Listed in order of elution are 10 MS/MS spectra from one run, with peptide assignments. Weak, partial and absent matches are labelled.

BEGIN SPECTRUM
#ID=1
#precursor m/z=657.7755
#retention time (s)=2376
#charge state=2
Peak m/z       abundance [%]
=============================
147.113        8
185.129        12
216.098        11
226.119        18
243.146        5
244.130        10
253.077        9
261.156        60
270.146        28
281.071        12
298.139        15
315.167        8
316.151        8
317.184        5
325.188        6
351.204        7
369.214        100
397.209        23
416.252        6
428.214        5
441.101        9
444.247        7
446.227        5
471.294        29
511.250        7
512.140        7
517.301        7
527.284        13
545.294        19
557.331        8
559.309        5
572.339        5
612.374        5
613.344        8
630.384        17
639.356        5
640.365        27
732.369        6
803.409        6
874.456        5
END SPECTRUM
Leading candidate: C(pyrocam)HC(cam)AAC(cam)GPGLTK
Conf.: low
Other contenders: n/a
Peak labels:
147.113,y1 +K
572.339,y6
732.369,y7 +C(cam)
803.409,y8 +A
874.456,y9 +A
281.071,b2 +C(pyrocam)H
441.101,b3 +C(cam)
512.140,b4 +A
253.077,a2

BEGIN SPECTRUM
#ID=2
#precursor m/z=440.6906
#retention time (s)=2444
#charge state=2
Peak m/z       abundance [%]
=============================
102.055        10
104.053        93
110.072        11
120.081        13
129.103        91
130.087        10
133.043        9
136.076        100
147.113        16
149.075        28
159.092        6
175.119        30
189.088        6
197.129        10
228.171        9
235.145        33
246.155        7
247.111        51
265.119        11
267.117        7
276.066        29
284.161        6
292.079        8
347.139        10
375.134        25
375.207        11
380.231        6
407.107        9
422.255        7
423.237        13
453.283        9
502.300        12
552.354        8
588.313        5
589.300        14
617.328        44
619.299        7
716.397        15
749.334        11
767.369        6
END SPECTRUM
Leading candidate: MC(cam)DVKPM
Conf.: high
Other contenders: n/a
Peak labels:
247.111,y2 +PM
375.207,y3 +K
589.300,y5 +DV
749.334,y6 +C(cam)
292.079,b2 +MC(cam)
407.107,b3 +D
375.134,internal-C(cam)DV
104.053,Imm-M
133.043,Imm-C(cam)

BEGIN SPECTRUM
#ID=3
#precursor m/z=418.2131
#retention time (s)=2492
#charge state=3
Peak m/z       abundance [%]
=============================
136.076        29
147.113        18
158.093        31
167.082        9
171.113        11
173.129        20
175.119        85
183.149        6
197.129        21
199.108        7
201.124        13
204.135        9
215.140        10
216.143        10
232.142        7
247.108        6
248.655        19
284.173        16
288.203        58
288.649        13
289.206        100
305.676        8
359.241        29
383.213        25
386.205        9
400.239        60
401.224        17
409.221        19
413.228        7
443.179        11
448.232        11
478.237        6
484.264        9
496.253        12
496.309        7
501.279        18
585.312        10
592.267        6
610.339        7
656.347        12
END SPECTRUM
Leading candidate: VTPTDEIPDHK via the M+1 peak
Conf.: low
Other contenders: n/a
Peak labels:
147.113,y1 +K
284.173,y2 +H
496.253,y4 +PD
201.124,b2 +VT
478.237,y4-H2O
173.129,a2

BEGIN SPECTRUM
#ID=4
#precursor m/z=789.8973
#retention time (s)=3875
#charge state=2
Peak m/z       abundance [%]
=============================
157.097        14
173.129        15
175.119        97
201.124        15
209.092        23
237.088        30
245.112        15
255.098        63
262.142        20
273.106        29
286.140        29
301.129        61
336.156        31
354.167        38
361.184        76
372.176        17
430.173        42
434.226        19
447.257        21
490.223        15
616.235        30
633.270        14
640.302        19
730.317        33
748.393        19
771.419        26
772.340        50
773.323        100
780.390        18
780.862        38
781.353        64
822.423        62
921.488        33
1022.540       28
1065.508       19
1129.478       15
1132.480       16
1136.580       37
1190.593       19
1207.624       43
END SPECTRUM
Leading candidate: (ac)-ETVANTVSTTVDATK
Conf.: high
Other contenders: n/a
Peak labels:
434.226,y4
822.423,y8
921.488,y9 +V
1022.540,y10 +T
1136.580,y11 +N
1207.624,y12 +A
273.106,b2 +(ac)-ET
372.176,b3 +V
1190.593,y12-NH3
255.098,b2-H2O
354.167,b3-H2O
640.302,b6-H2O
245.112,a2
286.140,internal-VDA

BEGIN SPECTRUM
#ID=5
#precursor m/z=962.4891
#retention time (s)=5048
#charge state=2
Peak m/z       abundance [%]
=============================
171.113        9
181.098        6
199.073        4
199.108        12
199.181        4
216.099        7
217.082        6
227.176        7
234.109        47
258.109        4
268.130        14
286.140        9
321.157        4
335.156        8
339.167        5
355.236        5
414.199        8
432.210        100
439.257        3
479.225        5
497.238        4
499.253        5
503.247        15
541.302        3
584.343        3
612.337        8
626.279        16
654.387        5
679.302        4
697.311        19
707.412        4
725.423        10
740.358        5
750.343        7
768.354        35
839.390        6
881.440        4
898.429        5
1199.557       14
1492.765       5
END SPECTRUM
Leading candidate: LLLGAGEAPGPSSAEAAPTSQ
Conf.: high
Other contenders: n/a
Peak labels:
234.109,y2 +SQ
335.156,y3 +T
432.210,y4 +P
503.247,y5 +A
1199.557,y13
227.176,b2 +LL
654.387,b7
725.423,b8 +A
1492.765,b17
216.099,y2-H2O
217.082,y2-NH3
414.199,y4-H2O
707.412,b8-H2O
199.181,a2
171.113,internal-LG
181.098,internal-PT-H2O
199.108,internal-PT
258.109,internal-AGE
268.130,internal-PTS-H2O
286.140,internal-PTS
339.167,internal-PGPS
355.236,internal-LLGA
497.238,internal-PGPSSA

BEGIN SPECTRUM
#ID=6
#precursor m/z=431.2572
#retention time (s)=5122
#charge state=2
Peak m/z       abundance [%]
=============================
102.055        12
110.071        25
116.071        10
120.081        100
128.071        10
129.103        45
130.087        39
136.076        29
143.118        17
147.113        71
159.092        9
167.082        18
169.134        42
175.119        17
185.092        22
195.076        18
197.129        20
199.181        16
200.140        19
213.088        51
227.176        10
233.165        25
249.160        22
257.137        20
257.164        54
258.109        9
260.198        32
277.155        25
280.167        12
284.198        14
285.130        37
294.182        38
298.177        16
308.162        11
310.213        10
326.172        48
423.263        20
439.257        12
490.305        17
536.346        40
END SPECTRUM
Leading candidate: (+26)-EGILYIK
Conf.: high
Other contenders: n/a
Peak labels:
147.113,y1 +K
260.198,y2 +I
423.263,y3 +Y
536.346,y4 +L
213.088,b2 +(+26)-EG
326.172,b3 +I
439.257,b4 +L
129.103,y1-H2O
130.087,y1-NH3
195.076,b2-H2O
308.162,b3-H2O
128.071,a1
185.092,a2
298.177,a3
284.198,internal-GIL
102.055,Imm-E
136.076,Imm-Y

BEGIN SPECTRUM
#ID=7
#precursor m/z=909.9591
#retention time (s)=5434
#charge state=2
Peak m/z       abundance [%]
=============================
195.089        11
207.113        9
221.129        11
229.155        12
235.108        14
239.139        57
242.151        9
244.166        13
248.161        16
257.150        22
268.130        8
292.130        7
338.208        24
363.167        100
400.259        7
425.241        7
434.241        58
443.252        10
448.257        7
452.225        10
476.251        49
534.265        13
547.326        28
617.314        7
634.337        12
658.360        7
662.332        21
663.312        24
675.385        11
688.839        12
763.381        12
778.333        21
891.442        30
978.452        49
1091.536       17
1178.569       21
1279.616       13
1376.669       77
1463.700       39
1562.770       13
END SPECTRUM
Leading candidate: (ac)-LTVSPTSLSIDEGQSSR
Conf.: moderate
Other contenders: n/a
Peak labels:
534.265,y5
663.312,y6 +E
778.333,y7 +D
978.452,y9 +SI
1091.536,y10 +L
1178.569,y11 +S
1279.616,y12 +T
1376.669,y13 +P
688.839,y13²⁺
1463.700,y14 +S
1562.770,y15 +V
257.150,b2 +(ac)-LT
443.252,b4 +VS
239.139,b2-H2O
338.208,b3-H2O
425.241,b4-H2O
229.155,a2

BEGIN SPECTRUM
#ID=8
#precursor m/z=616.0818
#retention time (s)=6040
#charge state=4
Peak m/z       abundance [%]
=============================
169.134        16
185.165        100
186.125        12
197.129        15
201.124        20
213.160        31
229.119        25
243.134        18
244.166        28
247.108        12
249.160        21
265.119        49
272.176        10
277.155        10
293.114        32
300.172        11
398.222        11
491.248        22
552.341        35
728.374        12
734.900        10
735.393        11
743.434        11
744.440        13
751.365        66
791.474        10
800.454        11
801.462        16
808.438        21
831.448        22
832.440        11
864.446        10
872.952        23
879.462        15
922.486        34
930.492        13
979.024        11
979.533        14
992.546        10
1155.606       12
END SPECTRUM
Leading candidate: IVEYIVEFK(cam)QYLKPYTQDK
Conf.: moderate
Other contenders: n/a
Peak labels:
491.248,y4
751.365,y6 +PY
879.462,y7 +K
992.546,y8 +L
1155.606,y9 +Y
734.900,y11²⁺ +K(cam)Q
808.438,y12²⁺ +F
872.952,y13²⁺ +E
922.486,y14²⁺ +V
979.024,y15²⁺ +I
213.160,b2 +IV
735.393,b11²⁺
864.446,y13-NH3²⁺
185.165,a2
201.124,internal-VE-CO
229.119,internal-VE
247.108,internal-YT-H2O
249.160,internal-YI-CO
265.119,internal-YT
277.155,internal-YI
293.114,internal-EY
979.533,y15²⁺ M+1

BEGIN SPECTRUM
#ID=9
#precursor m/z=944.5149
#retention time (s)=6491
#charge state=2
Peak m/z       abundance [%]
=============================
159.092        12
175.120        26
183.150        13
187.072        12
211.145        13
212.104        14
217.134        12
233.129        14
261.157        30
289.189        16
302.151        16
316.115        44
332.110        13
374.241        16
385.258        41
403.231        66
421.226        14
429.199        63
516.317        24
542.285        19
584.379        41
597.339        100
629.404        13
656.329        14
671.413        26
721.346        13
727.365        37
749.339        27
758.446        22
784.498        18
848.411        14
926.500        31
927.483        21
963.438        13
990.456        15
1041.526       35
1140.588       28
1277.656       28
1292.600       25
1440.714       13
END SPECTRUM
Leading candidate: YPNSTNAELILSPLLNK via the M+1 peak
Conf.: high
Other contenders: n/a
Peak labels:
261.157,y2 +NK
374.241,y3 +L
584.379,y5 +PL
671.413,y6 +S
784.498,y7 +L
990.456,b9
233.129,a2

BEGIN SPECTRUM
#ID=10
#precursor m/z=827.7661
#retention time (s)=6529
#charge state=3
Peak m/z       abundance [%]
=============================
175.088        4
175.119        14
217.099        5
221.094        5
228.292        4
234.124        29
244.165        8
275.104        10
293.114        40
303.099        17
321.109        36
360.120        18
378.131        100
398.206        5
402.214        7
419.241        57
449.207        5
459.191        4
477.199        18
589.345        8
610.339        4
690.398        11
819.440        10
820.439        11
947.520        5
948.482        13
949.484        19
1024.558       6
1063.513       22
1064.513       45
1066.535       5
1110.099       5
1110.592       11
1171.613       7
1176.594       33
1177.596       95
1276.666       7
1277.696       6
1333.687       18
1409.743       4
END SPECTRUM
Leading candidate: NFPTQALWLTHFSDVIGATHPK via the M+1 peak
Conf.: high
Other contenders: n/a
Peak labels:
244.165,y2 +PK
610.339,y6
1024.558,y10
1171.613,y11 +F
1409.743,y13 +TH
1110.099,y20²⁺
234.124,a2
1110.592,y20²⁺ M+1

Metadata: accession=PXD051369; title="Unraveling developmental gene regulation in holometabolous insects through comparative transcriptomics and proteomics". The sample material stems from Bombyx mori. Recorded for this sample: material: whole animal; time: pupa, day 3 post-pupation; stage: pupa. The proteins underwent trypsin digestion. Fragment spectra were generated by HCD and measured on Orbitrap Exploris 480.